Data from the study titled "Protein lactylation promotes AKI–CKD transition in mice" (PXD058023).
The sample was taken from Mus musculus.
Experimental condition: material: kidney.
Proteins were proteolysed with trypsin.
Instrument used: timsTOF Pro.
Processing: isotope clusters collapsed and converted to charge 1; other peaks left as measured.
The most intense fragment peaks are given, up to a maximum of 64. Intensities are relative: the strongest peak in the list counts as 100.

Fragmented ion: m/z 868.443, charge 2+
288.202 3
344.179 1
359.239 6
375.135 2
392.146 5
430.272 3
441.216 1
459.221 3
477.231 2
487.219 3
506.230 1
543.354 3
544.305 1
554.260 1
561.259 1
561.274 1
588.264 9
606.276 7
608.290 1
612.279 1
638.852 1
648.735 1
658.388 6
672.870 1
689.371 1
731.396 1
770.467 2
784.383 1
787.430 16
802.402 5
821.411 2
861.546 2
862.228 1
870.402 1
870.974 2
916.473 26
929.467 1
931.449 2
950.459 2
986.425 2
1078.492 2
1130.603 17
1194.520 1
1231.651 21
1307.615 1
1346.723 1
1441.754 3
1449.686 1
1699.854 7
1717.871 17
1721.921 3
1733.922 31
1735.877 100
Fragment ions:
mz,ion
288.202,y(2)
344.179,int. K[+86.0368]E
359.239,y(3)
392.146,b(3)
430.272,y(4)
477.231,int. FDLT
487.219,b(4)-H2O
588.264,b(5)-H2O
606.276,b(5)
658.388,y(6)
672.870,y(11)++
787.430,y(7)
802.402,b(6)-H2O
916.473,y(8)
1078.492,b(8)
1130.603,y(9)
1231.651,y(10)
1441.754,y(12)-H2O
1735.877,precursor
Peptide matches: {"EFDLTK[+86.0368]EEDLAALR": 0.90}
PTMs: hydroxyisobutyrylation on K6; Calculated mass: 1734.8676 Da; Intensity explained: 69%; Backbone bonds with an ion: 9 of 13; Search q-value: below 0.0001; Measured neutral mass: 1734.871 Da; Residues the ladder does not order: E1-D3, D9-L10, L13-R14